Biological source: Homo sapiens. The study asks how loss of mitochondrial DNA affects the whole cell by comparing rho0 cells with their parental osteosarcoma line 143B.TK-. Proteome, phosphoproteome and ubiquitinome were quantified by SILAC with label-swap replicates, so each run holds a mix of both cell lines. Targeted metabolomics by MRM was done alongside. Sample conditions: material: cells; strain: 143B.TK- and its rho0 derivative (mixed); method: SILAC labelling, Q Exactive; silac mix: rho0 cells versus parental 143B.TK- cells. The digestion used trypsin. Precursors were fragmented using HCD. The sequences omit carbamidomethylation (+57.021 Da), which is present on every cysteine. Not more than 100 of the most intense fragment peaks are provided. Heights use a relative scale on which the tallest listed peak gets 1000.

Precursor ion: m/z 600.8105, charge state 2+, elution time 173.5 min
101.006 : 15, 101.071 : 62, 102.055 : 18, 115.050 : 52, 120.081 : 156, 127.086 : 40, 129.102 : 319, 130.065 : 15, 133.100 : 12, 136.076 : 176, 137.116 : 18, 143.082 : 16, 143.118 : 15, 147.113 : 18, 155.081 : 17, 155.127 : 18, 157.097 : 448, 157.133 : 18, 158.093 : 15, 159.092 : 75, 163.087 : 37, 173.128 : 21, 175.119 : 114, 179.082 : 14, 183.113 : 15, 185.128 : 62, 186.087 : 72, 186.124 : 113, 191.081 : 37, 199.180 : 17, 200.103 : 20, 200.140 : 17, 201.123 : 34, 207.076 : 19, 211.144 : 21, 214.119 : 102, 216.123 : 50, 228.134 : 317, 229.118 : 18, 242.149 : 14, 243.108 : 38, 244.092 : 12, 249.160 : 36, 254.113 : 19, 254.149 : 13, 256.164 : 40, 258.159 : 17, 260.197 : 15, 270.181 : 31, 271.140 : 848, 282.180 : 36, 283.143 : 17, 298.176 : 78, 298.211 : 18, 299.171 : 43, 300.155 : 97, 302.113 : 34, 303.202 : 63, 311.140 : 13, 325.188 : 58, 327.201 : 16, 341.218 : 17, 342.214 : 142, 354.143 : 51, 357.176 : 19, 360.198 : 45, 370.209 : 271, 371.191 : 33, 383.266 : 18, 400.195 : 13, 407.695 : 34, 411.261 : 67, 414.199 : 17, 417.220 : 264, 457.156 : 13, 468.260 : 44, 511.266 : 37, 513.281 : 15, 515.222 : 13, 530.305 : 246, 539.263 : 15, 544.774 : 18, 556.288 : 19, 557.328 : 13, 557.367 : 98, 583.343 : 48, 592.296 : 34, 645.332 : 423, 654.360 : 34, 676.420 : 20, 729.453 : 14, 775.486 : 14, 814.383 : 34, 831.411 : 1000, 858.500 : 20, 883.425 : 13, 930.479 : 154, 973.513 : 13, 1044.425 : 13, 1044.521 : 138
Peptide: [Carbamyl]-LNVWDIGGQR
Confidence in the match: 99%
Mass error: +1.4 ppm
Matched intensity: 72%
Source protein: ADP-ribosylation factor-like protein 3 (ARL3, P36405)
Species: Homo sapiens
Observed mass: 1199.606 Da
Stretches of unproven order: G8-Q9
Fragment ions:
101.071 → imm(Q)
115.050 → int(GG)
129.102 → a1
157.097 → b1
158.093 → y1-NH3
159.092 → imm(W)
175.119 → y1
186.087 → int(GQ)
186.124 → int(NV-CO)
201.123 → int(DI-CO)
214.119 → int(NV)
228.134 → int(IGG)
229.118 → int(DI)
243.108 → int(GGQ)
254.113 → b2-NH3
271.140 → b2
302.113 → int(WD)
342.214 → a3
360.198 → y3
370.209 → b3
400.195 → y4-NH3
407.695 → y7-NH3++
417.220 → y4
513.281 → y5-NH3
515.222 → int(NVWD)
530.305 → y5
539.263 → b4-NH3
556.288 → b4
592.296 → p-NH3++
645.332 → y6
814.383 → y7-NH3
831.411 → y7
930.479 → y8
1044.521 → y9